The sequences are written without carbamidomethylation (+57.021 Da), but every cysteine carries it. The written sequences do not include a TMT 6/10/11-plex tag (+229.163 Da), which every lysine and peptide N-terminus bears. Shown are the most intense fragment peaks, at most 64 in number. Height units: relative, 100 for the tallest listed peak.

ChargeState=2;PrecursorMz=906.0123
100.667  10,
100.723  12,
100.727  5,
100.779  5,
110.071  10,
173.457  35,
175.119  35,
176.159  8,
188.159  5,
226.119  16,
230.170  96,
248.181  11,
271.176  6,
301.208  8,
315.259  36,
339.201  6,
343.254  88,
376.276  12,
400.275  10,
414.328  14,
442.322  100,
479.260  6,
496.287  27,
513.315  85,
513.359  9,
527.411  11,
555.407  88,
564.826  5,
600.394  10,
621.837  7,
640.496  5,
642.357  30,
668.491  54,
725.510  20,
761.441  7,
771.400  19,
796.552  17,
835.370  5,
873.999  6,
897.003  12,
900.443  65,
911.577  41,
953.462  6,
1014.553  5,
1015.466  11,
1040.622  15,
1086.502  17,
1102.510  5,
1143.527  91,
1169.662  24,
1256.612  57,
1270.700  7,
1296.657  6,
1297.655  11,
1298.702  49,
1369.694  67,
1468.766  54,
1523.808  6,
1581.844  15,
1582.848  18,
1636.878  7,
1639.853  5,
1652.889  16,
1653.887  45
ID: LVLLGADEEEPQLR
P(correct): 99%
Also possible: none found
Chemical formula: C77[13C]4H136N19[15N]O26; Calculated monoisotopic mass: 1810.0039 Da; Intensity explained: 80%; Bond coverage: 12 of 13; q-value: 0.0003; Observed mass: 1810.010 Da; Order not shown by the fragments: P11-Q12
Ions assigned:
ion	m/z
y1	175.12
y4	513.32
y5	642.36
y6	771.40
y7	900.44
y8	1015.47
y9	1086.50
y10	1143.53
y11	1256.61
y12	1369.69
y13	1468.77
b1	343.25
b2	442.32
b3	555.41
b4	668.49
b5	725.51
b6	796.55
b7	911.58
b8	1040.62
b9	1169.66
b10	1298.70
b12	1523.81
y2-NH3	271.18
y4-NH3	496.29
a1	315.26
a2	414.33
a3	527.41
a4	640.50
a10	1270.70
p-H2O^2	897.00
internal PQ	226.12
internal PQL	339.20
intact tag	230.17

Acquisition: The sample derives from Homo sapiens. Recorded for this sample: material: sperm from semen; clinical group: normal. The protein sample was treated with trypsin for digestion. Measured on Orbitrap Fusion (HCD).